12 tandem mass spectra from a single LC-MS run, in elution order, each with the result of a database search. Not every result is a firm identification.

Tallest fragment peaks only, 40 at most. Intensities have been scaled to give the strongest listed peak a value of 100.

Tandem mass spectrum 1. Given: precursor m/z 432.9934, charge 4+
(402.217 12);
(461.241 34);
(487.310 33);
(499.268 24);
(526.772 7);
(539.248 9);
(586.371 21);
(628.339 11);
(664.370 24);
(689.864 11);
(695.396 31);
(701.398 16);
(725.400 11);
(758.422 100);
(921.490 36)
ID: C(+57.02)VK(+14.02)PPVIYGDVSRPK, 85% or other, 15%
Error: +3.0 ppm
Matched intensity: 87%
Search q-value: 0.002
Observed mass: 1727.944 Da
Matched peaks:
(402.217 12) (b3);
(461.241 34) (y8^2+);
(487.310 33) (y4);
(499.268 24) (b4);
(526.772 7) (?);
(539.248 9) (?);
(586.371 21) (y5);
(628.339 11) (?);
(664.370 24) (y12^2+);
(689.864 11) (?);
(695.396 31) (b6);
(701.398 16) (y6);
(725.400 11) (?);
(758.422 100) (y7);
(921.490 36) (y8)

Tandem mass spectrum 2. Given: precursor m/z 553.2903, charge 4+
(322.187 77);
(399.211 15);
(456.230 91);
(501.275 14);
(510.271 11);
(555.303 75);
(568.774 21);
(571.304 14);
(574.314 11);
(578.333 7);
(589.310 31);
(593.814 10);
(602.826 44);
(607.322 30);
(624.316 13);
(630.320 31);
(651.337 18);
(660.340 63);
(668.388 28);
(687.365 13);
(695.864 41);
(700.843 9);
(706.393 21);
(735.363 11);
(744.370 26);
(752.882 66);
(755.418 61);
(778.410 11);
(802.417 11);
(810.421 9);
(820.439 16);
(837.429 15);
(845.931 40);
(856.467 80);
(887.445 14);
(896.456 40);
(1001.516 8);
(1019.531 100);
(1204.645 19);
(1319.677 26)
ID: AHLPTSVNAN(+0.98)GKYTSLVGHSR, 99%
Error: +3.7 ppm
Matched intensity: 90%
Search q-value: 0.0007
Observed mass: 2209.132 Da
Matched peaks:
(322.187 77) (b3);
(399.211 15) (y3);
(456.230 91) (y4);
(501.275 14) (?);
(510.271 11) (y9^2+);
(555.303 75) (y5);
(568.774 21) (?);
(571.304 14) (?);
(574.314 11) (y10^2+);
(578.333 7) (?);
(589.310 31) (b6-H2O);
(593.814 10) (y11-H2O^2+);
(602.826 44) (y11^2+);
(607.322 30) (b6);
(624.316 13) (?);
(630.320 31) (y18^3+);
(651.337 18) (y12-H2O^2+);
(660.340 63) (y12^2+);
(668.388 28) (y6);
(687.365 13) (?);
(695.864 41) (y13^2+);
(700.843 9) (?);
(706.393 21) (b7);
(735.363 11) (?);
(744.370 26) (y14-NH3^2+);
(752.882 66) (y14^2+);
(755.418 61) (y7);
(778.410 11) (?);
(802.417 11) (y15^2+);
(810.421 9) (?);
(820.439 16) (b8);
(837.429 15) (y16-NH3^2+);
(845.931 40) (y16^2+);
(856.467 80) (y8);
(887.445 14) (y17-H2O^2+);
(896.456 40) (y17^2+);
(1001.516 8) (y19^2+);
(1019.531 100) (y9);
(1204.645 19) (y11);
(1319.677 26) (y12)

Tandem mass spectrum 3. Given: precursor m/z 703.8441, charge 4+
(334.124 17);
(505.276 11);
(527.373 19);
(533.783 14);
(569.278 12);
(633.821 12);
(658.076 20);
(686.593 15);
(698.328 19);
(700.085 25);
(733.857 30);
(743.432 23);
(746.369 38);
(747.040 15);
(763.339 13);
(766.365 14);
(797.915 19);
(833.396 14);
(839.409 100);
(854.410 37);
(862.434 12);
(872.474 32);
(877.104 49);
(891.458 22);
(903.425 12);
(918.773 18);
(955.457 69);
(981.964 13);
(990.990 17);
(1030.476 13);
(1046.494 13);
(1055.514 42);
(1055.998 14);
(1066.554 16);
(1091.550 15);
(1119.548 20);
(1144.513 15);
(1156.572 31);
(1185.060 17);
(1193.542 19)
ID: none found
Observed mass: 2811.347 Da

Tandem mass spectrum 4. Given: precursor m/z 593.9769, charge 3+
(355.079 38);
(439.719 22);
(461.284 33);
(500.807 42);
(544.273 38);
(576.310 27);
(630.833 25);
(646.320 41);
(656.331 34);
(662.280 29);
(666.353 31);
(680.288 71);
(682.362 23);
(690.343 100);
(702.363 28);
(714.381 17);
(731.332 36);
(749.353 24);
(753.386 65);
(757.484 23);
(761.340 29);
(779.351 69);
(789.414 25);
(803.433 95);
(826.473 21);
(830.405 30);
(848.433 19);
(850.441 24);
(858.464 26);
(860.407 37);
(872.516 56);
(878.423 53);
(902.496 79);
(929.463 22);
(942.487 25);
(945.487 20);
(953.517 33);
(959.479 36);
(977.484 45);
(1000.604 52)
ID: KDSPLDVVVINDTGGVK plus an aluminium ion in place of three protons (+23.958 Da), site not determined, 40% or other, 60%
Observed mass: 1778.909 Da
Matched peaks:
(355.079 38) (?);
(439.719 22) (b8^2+);
(461.284 33) (?);
(500.807 42) (?);
(544.273 38) (?);
(576.310 27) (y6);
(630.833 25) (?);
(646.320 41) (?);
(656.331 34) (?);
(662.280 29) (b6-H2O);
(666.353 31) (?);
(680.288 71) (b6);
(682.362 23) (?);
(690.343 100) (y7);
(702.363 28) (?);
(714.381 17) (?);
(731.332 36) (?);
(749.353 24) (?);
(753.386 65) (?);
(757.484 23) (?);
(761.340 29) (b7-H2O);
(779.351 69) (b7);
(789.414 25) (?);
(803.433 95) (y8);
(826.473 21) (?);
(830.405 30) (?);
(848.433 19) (?);
(850.441 24) (?);
(858.464 26) (?);
(860.407 37) (b8-H2O);
(872.516 56) (?);
(878.423 53) (b8);
(902.496 79) (y9);
(929.463 22) (?);
(942.487 25) (?);
(945.487 20) (?);
(953.517 33) (?);
(959.479 36) (b9-H2O);
(977.484 45) (b9);
(1000.604 52) (?)

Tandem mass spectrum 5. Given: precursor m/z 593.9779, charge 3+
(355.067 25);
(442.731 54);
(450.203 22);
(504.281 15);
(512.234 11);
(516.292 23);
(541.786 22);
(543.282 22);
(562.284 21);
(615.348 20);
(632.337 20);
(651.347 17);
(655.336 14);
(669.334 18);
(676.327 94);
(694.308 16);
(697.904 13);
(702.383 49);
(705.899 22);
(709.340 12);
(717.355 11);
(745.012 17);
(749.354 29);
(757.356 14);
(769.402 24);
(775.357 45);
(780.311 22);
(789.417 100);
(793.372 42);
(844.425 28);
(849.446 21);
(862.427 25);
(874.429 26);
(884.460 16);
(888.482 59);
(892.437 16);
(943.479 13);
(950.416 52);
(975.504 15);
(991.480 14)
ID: KDSPLEVVVLNDSGGVK + an aluminium ion in place of three protons (+23.958 Da) (site open), 40% or other, 60%
Observed mass: 1778.912 Da
Matched peaks:
(355.067 25) (?);
(442.731 54) (?);
(450.203 22) (?);
(504.281 15) (?);
(512.234 11) (?);
(516.292 23) (?);
(541.786 22) (?);
(543.282 22) (?);
(562.284 21) (y6);
(615.348 20) (?);
(632.337 20) (?);
(651.347 17) (?);
(655.336 14) (?);
(669.334 18) (?);
(676.327 94) (y7);
(694.308 16) (b6);
(697.904 13) (?);
(702.383 49) (?);
(705.899 22) (?);
(709.340 12) (?);
(717.355 11) (?);
(745.012 17) (?);
(749.354 29) (?);
(757.356 14) (?);
(769.402 24) (?);
(775.357 45) (b7-H2O);
(780.311 22) (?);
(789.417 100) (y8);
(793.372 42) (b7);
(844.425 28) (?);
(849.446 21) (?);
(862.427 25) (?);
(874.429 26) (b8-H2O);
(884.460 16) (?);
(888.482 59) (y9);
(892.437 16) (b8);
(943.479 13) (?);
(950.416 52) (?);
(975.504 15) (?);
(991.480 14) (?)

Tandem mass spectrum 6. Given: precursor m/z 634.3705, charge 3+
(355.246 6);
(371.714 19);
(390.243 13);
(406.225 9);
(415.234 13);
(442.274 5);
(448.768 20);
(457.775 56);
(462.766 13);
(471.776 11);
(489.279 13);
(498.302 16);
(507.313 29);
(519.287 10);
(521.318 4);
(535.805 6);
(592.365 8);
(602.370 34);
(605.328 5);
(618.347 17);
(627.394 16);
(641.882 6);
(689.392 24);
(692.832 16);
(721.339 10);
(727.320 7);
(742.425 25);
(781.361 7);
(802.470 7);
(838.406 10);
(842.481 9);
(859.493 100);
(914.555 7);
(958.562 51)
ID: RVVSGKDSLVGLAVEAATK with an M+1 precursor, 99%
Matched intensity: 59%
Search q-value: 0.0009
Observed mass: 1900.090 Da (M+1 peak)
Matched peaks:
(355.246 6) (b3);
(371.714 19) (b7^2+);
(390.243 13) (y4);
(406.225 9) (b8-H2O^2+);
(415.234 13) (b8^2+);
(442.274 5) (b4);
(448.768 20) (?);
(457.775 56) (?);
(462.766 13) (b9-H2O^2+);
(471.776 11) (b9^2+);
(489.279 13) (?);
(498.302 16) (?);
(507.313 29) (?);
(519.287 10) (y5);
(521.318 4) (b10^2+);
(535.805 6) (?);
(592.365 8) (?);
(602.370 34) (?);
(605.328 5) (?);
(618.347 17) (y6);
(627.394 16) (b6);
(641.882 6) (b13^2+);
(689.392 24) (y7);
(692.832 16) (?);
(721.339 10) (?);
(727.320 7) (?);
(742.425 25) (b7);
(781.361 7) (?);
(802.470 7) (y8);
(838.406 10) (?);
(842.481 9) (y9-NH3);
(859.493 100) (y9);
(914.555 7) (?);
(958.562 51) (y10)

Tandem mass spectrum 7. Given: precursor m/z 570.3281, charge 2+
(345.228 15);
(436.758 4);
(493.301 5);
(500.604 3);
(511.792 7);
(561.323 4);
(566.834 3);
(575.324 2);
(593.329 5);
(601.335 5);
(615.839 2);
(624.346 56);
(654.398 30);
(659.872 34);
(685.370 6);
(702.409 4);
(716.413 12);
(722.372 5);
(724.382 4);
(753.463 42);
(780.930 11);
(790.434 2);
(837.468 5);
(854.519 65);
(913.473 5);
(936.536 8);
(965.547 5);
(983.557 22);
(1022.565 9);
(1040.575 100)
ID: VGETVD(-18.01)LVGLR, 85% or other, 15%
Error: +6.2 ppm
Matched intensity: 62%
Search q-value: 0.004
Observed mass: 1138.642 Da
Matched peaks:
(345.228 15) (y3);
(436.758 4) (?);
(493.301 5) (?);
(500.604 3) (?);
(511.792 7) (y10-H2O^2+);
(561.323 4) (precursor-H2O^2+);
(566.834 3) (?);
(575.324 2) (?);
(593.329 5) (?);
(601.335 5) (?);
(615.839 2) (?);
(624.346 56) (?);
(654.398 30) (y6);
(659.872 34) (?);
(685.370 6) (?);
(702.409 4) (?);
(716.413 12) (?);
(722.372 5) (?);
(724.382 4) (?);
(753.463 42) (y7);
(780.930 11) (?);
(790.434 2) (?);
(837.468 5) (?);
(854.519 65) (y8);
(913.473 5) (?);
(936.536 8) (?);
(965.547 5) (b10);
(983.557 22) (y9);
(1022.565 9) (y10-H2O);
(1040.575 100) (y10)

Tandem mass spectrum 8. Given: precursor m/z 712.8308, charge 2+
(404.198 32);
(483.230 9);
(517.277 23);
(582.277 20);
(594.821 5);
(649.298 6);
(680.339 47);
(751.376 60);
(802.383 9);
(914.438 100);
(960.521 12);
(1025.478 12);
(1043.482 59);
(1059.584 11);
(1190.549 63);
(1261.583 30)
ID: YAFEYAYLNN(+0.98)R, 65% or YAFEYAYLN(+0.98)NR, 30%
Observed mass: 1423.647 Da
Matched peaks (top candidate):
(404.198 32) (?);
(483.230 9) (?);
(517.277 23) (y4);
(582.277 20) (?);
(594.821 5) (?);
(649.298 6) (?);
(680.339 47) (y5);
(751.376 60) (y6);
(802.383 9) (?);
(914.438 100) (y7);
(960.521 12) (?);
(1025.478 12) (y8-H2O);
(1043.482 59) (y8);
(1059.584 11) (?);
(1190.549 63) (y9);
(1261.583 30) (y10)

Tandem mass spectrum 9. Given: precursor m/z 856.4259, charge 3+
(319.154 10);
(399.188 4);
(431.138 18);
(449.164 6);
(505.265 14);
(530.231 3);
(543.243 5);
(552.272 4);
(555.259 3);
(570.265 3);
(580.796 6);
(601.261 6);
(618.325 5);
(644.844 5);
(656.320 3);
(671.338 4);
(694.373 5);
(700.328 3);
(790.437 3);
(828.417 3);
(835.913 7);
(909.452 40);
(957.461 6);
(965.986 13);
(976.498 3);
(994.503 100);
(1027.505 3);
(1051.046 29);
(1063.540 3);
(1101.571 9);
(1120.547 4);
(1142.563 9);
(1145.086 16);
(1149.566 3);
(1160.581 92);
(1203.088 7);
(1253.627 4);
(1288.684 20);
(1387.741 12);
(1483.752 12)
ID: YDSTLGIFD(-18.01)ADVKPSGETAISVDGK, 45% or YDSTLGIFDAD(-18.01)VKPSGETAISVDGK, 45%
Observed mass: 2566.256 Da
Matched peaks (top candidate):
(319.154 10) (?);
(399.188 4) (?);
(431.138 18) (?);
(449.164 6) (b4-H2O);
(505.265 14) (y5);
(530.231 3) (?);
(543.243 5) (internal PSGETA);
(552.272 4) (?);
(555.259 3) (?);
(570.265 3) (?);
(580.796 6) (y12^2+);
(601.261 6) (?);
(618.325 5) (?);
(644.844 5) (y13^2+);
(656.320 3) (?);
(671.338 4) (?);
(694.373 5) (y14^2+);
(700.328 3) (?);
(790.437 3) (y8);
(828.417 3) (?);
(835.913 7) (y17^2+);
(909.452 40) (y18^2+);
(957.461 6) (?);
(965.986 13) (y19^2+);
(976.498 3) (y10);
(994.503 100) (y20^2+);
(1027.505 3) (?);
(1051.046 29) (y21^2+);
(1063.540 3) (y11);
(1101.571 9) (y22^2+);
(1120.547 4) (?);
(1142.563 9) (y12-H2O);
(1145.086 16) (y23^2+);
(1149.566 3) (?);
(1160.581 92) (y12);
(1203.088 7) (?);
(1253.627 4) (?);
(1288.684 20) (y13);
(1387.741 12) (y14);
(1483.752 12) (?)

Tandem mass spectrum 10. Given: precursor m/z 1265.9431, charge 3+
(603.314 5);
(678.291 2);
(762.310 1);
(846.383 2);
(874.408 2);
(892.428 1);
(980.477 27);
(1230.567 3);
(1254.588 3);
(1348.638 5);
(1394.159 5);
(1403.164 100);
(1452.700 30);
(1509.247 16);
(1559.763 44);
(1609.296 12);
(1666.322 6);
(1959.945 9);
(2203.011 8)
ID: FMDANVTLVPSITSSSADPSGRVDTW(+31.99)PTLDGELER, 35% or other, 65%
Observed mass: 3794.807 Da
Matched peaks:
(603.314 5) (y5);
(678.291 2) (b6);
(762.310 1) (b7-NH3);
(846.383 2) (?);
(874.408 2) (b8-H2O);
(892.428 1) (b8);
(980.477 27) (y17^2+);
(1230.567 3) (y10-NH3);
(1254.588 3) (y23^2+);
(1348.638 5) (y11);
(1394.159 5) (y26-H2O^2+);
(1403.164 100) (y26^2+);
(1452.700 30) (y27^2+);
(1509.247 16) (y28^2+);
(1559.763 44) (y29^2+);
(1609.296 12) (y30^2+);
(1666.322 6) (y31^2+);
(1959.945 9) (y17);
(2203.011 8) (?)

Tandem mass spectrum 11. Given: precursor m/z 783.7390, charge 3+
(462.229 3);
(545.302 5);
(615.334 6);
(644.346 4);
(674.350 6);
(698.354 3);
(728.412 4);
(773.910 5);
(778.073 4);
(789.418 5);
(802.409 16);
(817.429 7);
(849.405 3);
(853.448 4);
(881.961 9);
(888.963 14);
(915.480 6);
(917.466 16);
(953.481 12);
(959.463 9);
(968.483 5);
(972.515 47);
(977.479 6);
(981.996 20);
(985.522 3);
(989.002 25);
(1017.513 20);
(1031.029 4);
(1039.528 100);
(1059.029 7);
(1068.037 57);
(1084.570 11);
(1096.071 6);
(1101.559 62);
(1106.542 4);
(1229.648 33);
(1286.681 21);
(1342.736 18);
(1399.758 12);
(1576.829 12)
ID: (+57.02)-TLTAEAESFLKEGIQEQLER, 25% or TLTAE(+57.02)AESFLKEGIQEQLER, 20% or TLTAEAESFLK(+57.02)EGIQEQLER, 20% or TLTAEAE(+57.02)SFLKEGIQEQLER, 5% or other, 30%
Observed mass: 2348.195 Da
Matched peaks (top candidate):
(462.229 3) (?);
(545.302 5) (y4);
(615.334 6) (y10^2+);
(644.346 4) (?);
(674.350 6) (y5);
(698.354 3) (?);
(728.412 4) (?);
(773.910 5) (?);
(778.073 4) (precursor-NH3^3+);
(789.418 5) (?);
(802.409 16) (y6);
(817.429 7) (?);
(849.405 3) (?);
(853.448 4) (y14^2+);
(881.961 9) (?);
(888.963 14) (y15^2+);
(915.480 6) (?);
(917.466 16) (?);
(953.481 12) (y16^2+);
(959.463 9) (?);
(968.483 5) (?);
(972.515 47) (y8);
(977.479 6) (?);
(981.996 20) (?);
(985.522 3) (?);
(989.002 25) (y17^2+);
(1017.513 20) (?);
(1031.029 4) (?);
(1039.528 100) (y18^2+);
(1059.029 7) (?);
(1068.037 57) (?);
(1084.570 11) (?);
(1096.071 6) (y19^2+);
(1101.559 62) (y9);
(1106.542 4) (?);
(1229.648 33) (y10);
(1286.681 21) (?);
(1342.736 18) (y11);
(1399.758 12) (?);
(1576.829 12) (y13)

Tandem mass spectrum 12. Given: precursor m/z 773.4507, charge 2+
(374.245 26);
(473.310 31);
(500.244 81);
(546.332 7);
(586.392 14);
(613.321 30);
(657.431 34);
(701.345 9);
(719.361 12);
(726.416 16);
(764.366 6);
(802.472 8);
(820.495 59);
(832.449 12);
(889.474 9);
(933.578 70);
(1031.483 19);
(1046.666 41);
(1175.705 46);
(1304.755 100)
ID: (+57.02)-ALEEILYALVVQK, 70% or other, 30%
Observed mass: 1544.887 Da
Matched peaks:
(374.245 26) (y3);
(473.310 31) (y4);
(500.244 81) (b4);
(546.332 7) (?);
(586.392 14) (y5);
(613.321 30) (b5);
(657.431 34) (y6);
(701.345 9) (?);
(719.361 12) (?);
(726.416 16) (b6);
(764.366 6) (?);
(802.472 8) (?);
(820.495 59) (y7);
(832.449 12) (?);
(889.474 9) (b7);
(933.578 70) (y8);
(1031.483 19) (?);
(1046.666 41) (y9);
(1175.705 46) (y10);
(1304.755 100) (y11)

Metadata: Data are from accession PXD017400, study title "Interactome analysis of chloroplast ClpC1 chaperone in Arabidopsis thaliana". The sample was sourced from Arabidopsis thaliana. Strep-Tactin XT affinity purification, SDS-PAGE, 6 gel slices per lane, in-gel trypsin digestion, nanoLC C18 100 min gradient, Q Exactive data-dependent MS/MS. Recorded for this sample: material: rosette leaf, StrepTactin affinity eluate. Cleavage enzyme: trypsin. The instrument in this experiment was Q Exactive.